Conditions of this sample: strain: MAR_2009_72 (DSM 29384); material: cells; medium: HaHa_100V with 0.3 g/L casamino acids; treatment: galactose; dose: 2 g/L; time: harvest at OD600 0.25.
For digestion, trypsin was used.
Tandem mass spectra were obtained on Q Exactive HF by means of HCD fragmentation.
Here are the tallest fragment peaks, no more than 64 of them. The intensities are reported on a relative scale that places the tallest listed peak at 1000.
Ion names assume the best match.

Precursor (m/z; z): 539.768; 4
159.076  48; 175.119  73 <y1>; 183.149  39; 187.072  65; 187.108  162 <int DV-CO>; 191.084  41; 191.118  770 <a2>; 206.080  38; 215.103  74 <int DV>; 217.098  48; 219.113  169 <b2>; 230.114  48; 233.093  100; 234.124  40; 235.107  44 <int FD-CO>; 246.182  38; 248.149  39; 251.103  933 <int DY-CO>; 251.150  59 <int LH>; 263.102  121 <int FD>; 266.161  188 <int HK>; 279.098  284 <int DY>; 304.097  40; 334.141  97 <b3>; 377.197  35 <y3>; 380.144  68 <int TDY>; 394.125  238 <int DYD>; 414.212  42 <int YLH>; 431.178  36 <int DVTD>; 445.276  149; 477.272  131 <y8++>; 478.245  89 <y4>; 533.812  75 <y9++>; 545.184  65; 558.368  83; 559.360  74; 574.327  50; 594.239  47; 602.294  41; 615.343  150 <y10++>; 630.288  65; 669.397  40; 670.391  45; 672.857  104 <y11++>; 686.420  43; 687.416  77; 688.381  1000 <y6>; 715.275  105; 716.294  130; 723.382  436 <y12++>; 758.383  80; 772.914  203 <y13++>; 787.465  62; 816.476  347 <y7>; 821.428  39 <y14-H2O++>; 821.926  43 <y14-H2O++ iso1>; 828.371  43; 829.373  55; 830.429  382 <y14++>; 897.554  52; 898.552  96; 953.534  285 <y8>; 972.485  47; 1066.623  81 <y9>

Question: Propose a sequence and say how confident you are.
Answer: AFDYDVTDYLHKPITMAR
Match probability: 99%

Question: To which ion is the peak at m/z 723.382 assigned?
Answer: m/z 723.382 = y12++; the last 12 residues (TDYLHKPITMAR), charge 2+.

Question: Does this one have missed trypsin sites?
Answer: No missed sites.